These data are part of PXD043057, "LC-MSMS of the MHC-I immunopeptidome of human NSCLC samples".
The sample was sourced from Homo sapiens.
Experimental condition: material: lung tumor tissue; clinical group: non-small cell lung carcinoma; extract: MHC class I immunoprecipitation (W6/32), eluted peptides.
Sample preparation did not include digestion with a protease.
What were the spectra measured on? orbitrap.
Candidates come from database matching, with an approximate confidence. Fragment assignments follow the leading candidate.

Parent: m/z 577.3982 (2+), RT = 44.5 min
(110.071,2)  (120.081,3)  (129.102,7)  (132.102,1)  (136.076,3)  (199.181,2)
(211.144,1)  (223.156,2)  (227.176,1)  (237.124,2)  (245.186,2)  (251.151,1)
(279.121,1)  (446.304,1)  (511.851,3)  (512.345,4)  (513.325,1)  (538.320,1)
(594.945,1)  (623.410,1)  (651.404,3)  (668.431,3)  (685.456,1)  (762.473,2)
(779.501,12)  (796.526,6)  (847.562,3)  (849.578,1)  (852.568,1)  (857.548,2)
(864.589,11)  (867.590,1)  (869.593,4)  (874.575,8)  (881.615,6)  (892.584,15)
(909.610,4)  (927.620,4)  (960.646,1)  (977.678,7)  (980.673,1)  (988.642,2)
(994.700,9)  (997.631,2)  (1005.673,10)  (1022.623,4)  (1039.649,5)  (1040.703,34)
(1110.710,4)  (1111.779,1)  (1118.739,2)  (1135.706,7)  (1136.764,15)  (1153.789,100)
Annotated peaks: {"y1 +L": 132.102, "y2 +L": 245.186, "y7": 869.593, "b5": 668.431, "b6 +K": 796.526, "b7 +L": 909.610, "b8++ +L": 511.851, "y2-H2O": 227.176, "y7-NH3": 852.568, "b4-NH3": 538.320, "b5-NH3": 651.404, "b6-NH3": 779.501, "b7-NH3": 892.584, "b7-H2O++": 446.304, "b8-NH3": 1005.673, "a7": 881.615, "parent": 1153.789}
Peptide matches:
#1 KRNRLKLLL	99%
Chemical formula: C52H100N18O11
Monoisotopic mass: 1152.7819 Da
Share of listed intensity explained: 52%